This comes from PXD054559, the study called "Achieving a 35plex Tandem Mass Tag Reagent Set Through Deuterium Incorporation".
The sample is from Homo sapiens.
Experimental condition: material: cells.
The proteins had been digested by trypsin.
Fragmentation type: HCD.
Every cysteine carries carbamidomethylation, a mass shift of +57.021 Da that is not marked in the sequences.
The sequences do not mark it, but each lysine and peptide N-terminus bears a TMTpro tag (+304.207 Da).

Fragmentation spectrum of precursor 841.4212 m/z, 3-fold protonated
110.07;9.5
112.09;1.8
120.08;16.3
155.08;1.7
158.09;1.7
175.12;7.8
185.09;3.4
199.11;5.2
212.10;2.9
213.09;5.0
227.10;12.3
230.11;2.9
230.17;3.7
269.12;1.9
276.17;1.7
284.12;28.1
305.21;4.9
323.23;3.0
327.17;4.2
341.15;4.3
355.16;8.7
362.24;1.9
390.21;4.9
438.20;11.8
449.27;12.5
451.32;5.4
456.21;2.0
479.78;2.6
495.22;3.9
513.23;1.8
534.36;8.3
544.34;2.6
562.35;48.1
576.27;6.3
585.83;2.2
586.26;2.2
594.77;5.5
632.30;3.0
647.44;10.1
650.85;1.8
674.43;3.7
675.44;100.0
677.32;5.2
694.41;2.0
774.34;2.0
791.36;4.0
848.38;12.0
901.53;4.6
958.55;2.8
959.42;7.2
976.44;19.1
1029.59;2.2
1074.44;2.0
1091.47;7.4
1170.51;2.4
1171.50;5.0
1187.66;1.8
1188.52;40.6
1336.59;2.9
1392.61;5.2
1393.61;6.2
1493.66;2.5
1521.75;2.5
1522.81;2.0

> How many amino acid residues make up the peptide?
A total of 22 residues.

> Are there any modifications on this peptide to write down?
Nope.

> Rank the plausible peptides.
GSLIPEGATGFPDQGNTGENTR - 0.99

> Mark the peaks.
675.44 (b4), 562.35 (b3), 1188.52 (y11), 284.12 (int(PEG)), 976.44 (y9), 120.08 (imm. F), 449.27 (b2), 227.10 (int(PE)), 848.38 (y8), 647.44 (a4), 355.16 (int(PEGA)), 534.36 (a3), 175.12 (y1), 1091.47 (y10), 959.42 (y9-NH3), 576.27 (y5), 1393.61 (y13 13C), 594.77 (y11++), 1392.61 (y13), 199.11 (int(PE-CO)), 677.32 (y6), 1171.50 (y11-NH3), 213.09 (int(PD)), 305.21 (cleaved tag), 390.21 (y3), 901.53 (b6), 341.15 (int(PDQ)), 791.36 (y7), 185.09 (int(PD-CO)), 230.11 (int(GAT)), 212.10 (int(GAT-H2O)), 958.55 (b7), 544.34 (b3-H2O), 1493.66 (y14), 1170.51 (y11-H2O), 586.26 (y11-NH3++), 1029.59 (b8), 1074.44 (y10-NH3), 456.21 (int(PEGAT)), 774.34 (y7-NH3), 362.24 (b1), 513.23 (int(PEGATG)), 1187.66 (b10), 112.09 (imm. R-NH3), 158.09 (y1-NH3), 276.17 (y2)

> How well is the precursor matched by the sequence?
Since the calculated m/z is 841.4196, the error works out to +1.9 ppm.

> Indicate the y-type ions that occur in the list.
y1, y2, y3, y5, y6, y7, y8, y9, y10, y11, y13 and y14.

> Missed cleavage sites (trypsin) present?
There are none.